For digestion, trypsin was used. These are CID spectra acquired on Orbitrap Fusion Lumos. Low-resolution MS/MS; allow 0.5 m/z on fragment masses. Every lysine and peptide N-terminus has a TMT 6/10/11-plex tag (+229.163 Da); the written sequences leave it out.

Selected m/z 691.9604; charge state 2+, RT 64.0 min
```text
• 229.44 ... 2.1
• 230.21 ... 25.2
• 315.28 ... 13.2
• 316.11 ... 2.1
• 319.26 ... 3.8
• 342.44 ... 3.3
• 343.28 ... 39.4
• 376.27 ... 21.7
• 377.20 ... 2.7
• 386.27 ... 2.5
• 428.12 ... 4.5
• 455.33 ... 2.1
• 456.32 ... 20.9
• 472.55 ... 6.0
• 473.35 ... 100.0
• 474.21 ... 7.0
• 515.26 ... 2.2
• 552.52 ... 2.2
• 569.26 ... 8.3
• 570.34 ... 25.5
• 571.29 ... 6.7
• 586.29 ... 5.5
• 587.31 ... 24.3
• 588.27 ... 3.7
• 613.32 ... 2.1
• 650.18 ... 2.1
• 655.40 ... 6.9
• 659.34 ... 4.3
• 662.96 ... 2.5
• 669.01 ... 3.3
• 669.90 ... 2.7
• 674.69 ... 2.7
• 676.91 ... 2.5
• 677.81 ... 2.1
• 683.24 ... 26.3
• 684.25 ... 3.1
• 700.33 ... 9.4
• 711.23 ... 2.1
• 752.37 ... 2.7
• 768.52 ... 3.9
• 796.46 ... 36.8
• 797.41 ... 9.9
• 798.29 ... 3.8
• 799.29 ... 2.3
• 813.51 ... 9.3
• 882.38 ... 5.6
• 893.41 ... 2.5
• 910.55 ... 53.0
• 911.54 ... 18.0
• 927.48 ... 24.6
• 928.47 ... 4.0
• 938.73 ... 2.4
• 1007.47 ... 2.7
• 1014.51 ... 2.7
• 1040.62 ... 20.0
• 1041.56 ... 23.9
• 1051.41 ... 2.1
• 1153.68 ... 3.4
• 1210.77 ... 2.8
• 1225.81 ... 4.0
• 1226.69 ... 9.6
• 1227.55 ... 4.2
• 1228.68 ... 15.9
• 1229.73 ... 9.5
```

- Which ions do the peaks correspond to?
  315.28: a1
343.28: b1
376.27: y1
377.20: y1 iso1
455.33: y2-H2O
456.32: b2
473.35: y2
474.21: y2 iso1
569.26: y3-H2O
570.34: b3
571.29: b3 iso1
587.31: y3
588.27: y3 iso1
655.40: a4
700.33: y4
768.52: a5
796.46: b5
797.41: b5 iso1
813.51: y5
910.55: b6
911.54: b6 iso1
927.48: y6
928.47: y6 iso1
1007.47: b7
1040.62: y7

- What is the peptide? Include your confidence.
  LINLLNPK (confidence 0.99)

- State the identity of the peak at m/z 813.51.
  The peak at m/z 813.51 is assigned to y5, which represents the last 5 residues (LLNPK), charge 1+.

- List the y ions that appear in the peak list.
  y1, y2, y3, y4, y5, y6 and y7.